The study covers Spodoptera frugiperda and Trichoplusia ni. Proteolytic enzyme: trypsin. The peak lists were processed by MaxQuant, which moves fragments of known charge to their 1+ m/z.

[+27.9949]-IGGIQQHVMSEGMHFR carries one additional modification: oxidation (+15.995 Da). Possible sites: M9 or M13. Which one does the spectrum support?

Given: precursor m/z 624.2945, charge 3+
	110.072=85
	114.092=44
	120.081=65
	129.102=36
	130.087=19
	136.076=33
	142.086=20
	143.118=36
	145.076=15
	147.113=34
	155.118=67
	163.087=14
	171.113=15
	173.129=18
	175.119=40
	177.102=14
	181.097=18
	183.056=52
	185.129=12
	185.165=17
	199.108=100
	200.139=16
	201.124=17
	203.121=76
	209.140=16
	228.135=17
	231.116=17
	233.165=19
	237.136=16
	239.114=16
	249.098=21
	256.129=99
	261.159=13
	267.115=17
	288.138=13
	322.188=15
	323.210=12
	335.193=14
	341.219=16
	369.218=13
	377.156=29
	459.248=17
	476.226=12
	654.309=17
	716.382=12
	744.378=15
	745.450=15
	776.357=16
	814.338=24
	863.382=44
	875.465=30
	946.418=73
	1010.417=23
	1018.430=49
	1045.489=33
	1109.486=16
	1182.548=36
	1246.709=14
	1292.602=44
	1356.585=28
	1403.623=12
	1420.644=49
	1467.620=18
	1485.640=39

Placement on M9 fits y6+ at 776.357 and y7+ at 863.382; placement on M13 does not. site: M9 | peptide: [+27.9949]-IGGIQQHVM[+15.9949]SEGMHFR.

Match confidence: 85%
Fragment assignments:
- 110.072: H immonium
- 114.092: a1+
- 120.081: F immonium
- 142.086: b1+
- 171.113: a2+
- 175.119: y1+
- 181.097: b2-H2O+
- 199.108: b2+
- 228.135: a3+
- 256.129: b3+
- 322.188: y2+
- 459.248: y3+
- 744.378: b7-H2O+
- 776.357: y6+
- 863.382: y7+
- 946.418: y8-CH4SO+
- 1010.417: y8+
- 1045.489: y9-CH4SO+
- 1109.486: y9+
- 1182.548: y10-CH4SO+
- 1356.585: y11-H2O+
- 1485.640: y12-NH3+